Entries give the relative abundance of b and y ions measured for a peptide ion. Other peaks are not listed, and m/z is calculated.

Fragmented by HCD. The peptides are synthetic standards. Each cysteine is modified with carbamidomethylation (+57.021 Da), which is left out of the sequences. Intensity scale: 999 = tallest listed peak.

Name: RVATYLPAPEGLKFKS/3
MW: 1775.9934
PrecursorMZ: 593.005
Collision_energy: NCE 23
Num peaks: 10
352.708 200 b6 2+
401.235 466 b7 2+
436.753 133 b8 2+
453.258 999 y8 2+
537.303 799 y10 2+
591.325 533 b5
704.409 932 b6
872.499 400 b8
905.509 533 y8
1073.599 200 y10

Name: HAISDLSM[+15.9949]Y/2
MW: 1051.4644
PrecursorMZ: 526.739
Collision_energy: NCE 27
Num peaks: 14
182.081 999 y1
209.103 190 b2
319.169 40 b6 2+
322.187 110 b3
329.117 529 y2
362.685 60 b7 2+
409.219 40 b4
416.149 150 y3
436.203 50 b8 2+
524.246 519 b5
529.233 10 y4
637.330 699 b6
724.362 549 b7
871.398 390 b8

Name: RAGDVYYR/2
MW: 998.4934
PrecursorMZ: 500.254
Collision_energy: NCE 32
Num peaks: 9
175.119 999 y1
338.182 150 y2
400.194 619 b4
499.262 240 b5
600.314 589 y4
662.326 519 b6
772.362 150 y6
825.389 230 b7
843.400 390 y7

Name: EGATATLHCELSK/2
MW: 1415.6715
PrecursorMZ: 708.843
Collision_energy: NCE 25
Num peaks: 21
147.113 125 y1
187.071 68 b2
234.145 352 y2
258.108 148 b3
347.229 238 y3
359.156 102 b4
529.769 102 y9 2+
531.241 79 b6
580.292 851 y10 2+
615.811 272 y11 2+
636.302 397 y5
644.325 500 b7
773.361 999 y6
781.384 125 b8
886.445 477 y7
987.493 851 y8
1058.530 511 y9
1070.457 114 b10
1159.578 79 y10
1183.541 409 b11
1270.573 386 b12

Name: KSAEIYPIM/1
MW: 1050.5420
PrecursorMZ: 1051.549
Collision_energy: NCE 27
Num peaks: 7
360.195 130 y3
416.214 80 b4
523.258 200 y4
529.298 270 b5
692.361 999 b6
789.414 80 b7
902.498 220 b8

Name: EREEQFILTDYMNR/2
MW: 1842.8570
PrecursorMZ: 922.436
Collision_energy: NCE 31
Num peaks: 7
175.119 125 y1
544.236 125 b4
583.266 999 y4
857.914 500 y13 2+
912.424 125 y7
1261.606 624 b10
1300.635 125 y10

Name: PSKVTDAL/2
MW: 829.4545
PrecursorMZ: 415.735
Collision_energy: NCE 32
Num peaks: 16
132.102 999 y1
185.092 110 b2
203.139 310 y2
257.155 20 b5 2+
313.187 360 b3
314.669 190 b6 2+
318.166 40 y3
350.187 150 b7 2+
412.255 250 b4
419.214 40 y4
513.303 230 b5
518.282 20 y5
628.330 180 b6
646.377 80 y6
699.367 310 b7
733.409 330 y7

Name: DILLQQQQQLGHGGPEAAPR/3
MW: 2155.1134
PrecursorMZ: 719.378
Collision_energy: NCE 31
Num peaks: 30
175.119 60 y1
229.118 999 b2
272.172 180 y2
342.202 709 b3
343.209 180 y3
414.246 140 y4
446.225 90 y9 2+
455.286 100 b4
474.736 120 y10 2+
531.278 90 y11 2+
543.289 20 y5
583.345 10 b5
595.307 60 y12 2+
640.341 130 y6
659.337 110 y13 2+
697.363 170 y7
711.404 20 b6
723.366 190 y14 2+
754.384 480 y8
787.395 350 y15 2+
839.462 20 b7
851.424 410 y16 2+
891.443 190 y9
907.966 470 y17 2+
948.465 420 y10
964.508 160 y18 2+
1061.549 190 y11
1189.607 90 y12
1317.666 60 y13
1445.724 40 y14

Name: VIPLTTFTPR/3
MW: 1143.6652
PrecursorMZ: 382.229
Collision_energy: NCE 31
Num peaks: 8
136.589 91 y2 2+
175.119 981 y1
213.160 636 b2
272.172 999 y2
520.288 527 y4
621.336 182 y5
722.383 381 y6
835.467 127 y7